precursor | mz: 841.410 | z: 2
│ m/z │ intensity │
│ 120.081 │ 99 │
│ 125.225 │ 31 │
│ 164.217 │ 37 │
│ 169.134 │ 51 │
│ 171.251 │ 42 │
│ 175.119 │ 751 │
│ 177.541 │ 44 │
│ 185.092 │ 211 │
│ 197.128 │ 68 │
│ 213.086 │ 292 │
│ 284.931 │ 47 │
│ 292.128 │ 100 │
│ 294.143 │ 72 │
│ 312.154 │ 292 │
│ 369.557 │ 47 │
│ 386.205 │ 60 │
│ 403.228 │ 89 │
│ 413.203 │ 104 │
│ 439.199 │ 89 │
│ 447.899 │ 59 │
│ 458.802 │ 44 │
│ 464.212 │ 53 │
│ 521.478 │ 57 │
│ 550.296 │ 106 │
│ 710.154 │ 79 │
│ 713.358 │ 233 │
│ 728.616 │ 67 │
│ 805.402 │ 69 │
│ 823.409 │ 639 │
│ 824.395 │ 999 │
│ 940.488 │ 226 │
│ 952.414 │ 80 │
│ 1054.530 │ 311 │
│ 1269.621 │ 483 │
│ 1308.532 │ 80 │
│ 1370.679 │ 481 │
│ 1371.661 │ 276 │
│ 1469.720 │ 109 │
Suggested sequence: DPVTSQNVQYFLDR
Confidence in the match: very high, 99%
Other candidates: none
Chemical formula: C74H112N20O25 | Theoretical neutral mass: 1680.8107 Da | Protein match: [Pyruvate dehydrogenase (acetyl-transferring)] kinase isozyme 1, mitochondrial (PDK1, Q15118) | Taxon: Homo sapiens | Neutral mass: 1680.805 Da
Labelled peaks: {"120.08": "F immonium", "169.13": "internal PV-CO", "175.12": "y1", "185.09": "a2", "197.13": "internal PV", "213.09": "b2", "292.13": "internal QY", "294.14": "b3-H2O", "312.15": "b3", "386.21": "y3-NH3", "403.23": "y3", "413.20": "b4", "439.20": "internal QYF", "550.30": "y4", "713.36": "y5", "940.49": "y7", "1054.53": "y8", "1269.62": "y10", "1370.68": "y11", "1469.72": "y12"}

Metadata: The sample was prepared from Homo sapiens. Fragmented by HCD.